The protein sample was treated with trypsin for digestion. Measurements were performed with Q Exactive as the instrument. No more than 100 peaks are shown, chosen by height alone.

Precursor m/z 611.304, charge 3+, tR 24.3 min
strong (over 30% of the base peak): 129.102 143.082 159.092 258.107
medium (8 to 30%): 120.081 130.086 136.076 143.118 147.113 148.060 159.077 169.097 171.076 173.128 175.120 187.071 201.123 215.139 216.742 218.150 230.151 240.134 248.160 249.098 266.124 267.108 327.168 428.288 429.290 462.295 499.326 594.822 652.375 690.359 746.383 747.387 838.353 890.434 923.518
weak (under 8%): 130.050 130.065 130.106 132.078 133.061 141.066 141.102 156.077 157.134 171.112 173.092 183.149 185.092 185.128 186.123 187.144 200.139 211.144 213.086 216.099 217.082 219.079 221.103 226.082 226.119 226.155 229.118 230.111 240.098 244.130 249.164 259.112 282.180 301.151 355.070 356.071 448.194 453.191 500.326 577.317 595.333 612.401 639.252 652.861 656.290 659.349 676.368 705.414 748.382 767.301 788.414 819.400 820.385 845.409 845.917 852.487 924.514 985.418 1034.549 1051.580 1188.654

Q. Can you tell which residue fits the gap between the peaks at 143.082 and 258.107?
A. The gap equals 115.025 and corresponds to aspartate (D), which has a residue mass of 115.027.

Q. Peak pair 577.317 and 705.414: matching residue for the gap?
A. The gap is 128.097, which matches lysine (K), residue mass 128.095.

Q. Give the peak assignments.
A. y1-H2O at 129.10, b2 at 143.08, b3 at 258.11, imm W at 159.09, y2 at 248.16, y1 at 147.11, y1-NH3 at 130.09, imm F at 120.08, y10++ at 594.82, y8 at 923.52, y2-H2O at 230.15, y4 at 462.30, y5 at 577.32, a3 at 230.11, y7 at 852.49, y9-NH3 at 1034.55, b3-H2O at 240.10, y10 at 1188.65, y9 at 1051.58, y6 at 705.41, y14++ 13C at 845.92, y8 13C at 924.51, b3 13C at 259.11, internal WEH at 453.19, y2 13C at 249.16, y11++ at 659.35, y14++ at 845.41

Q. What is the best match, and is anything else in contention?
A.
#1 AADAWEHQAFKDTITK (0.99)

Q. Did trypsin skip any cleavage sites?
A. Missed cleavage count: 1; located after K11.

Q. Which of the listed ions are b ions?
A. b2 and b3.

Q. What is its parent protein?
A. Clathrin heavy chain (AA0117_g6083, A0A177DR56, Alternaria alternata), residues 1393 to 1408.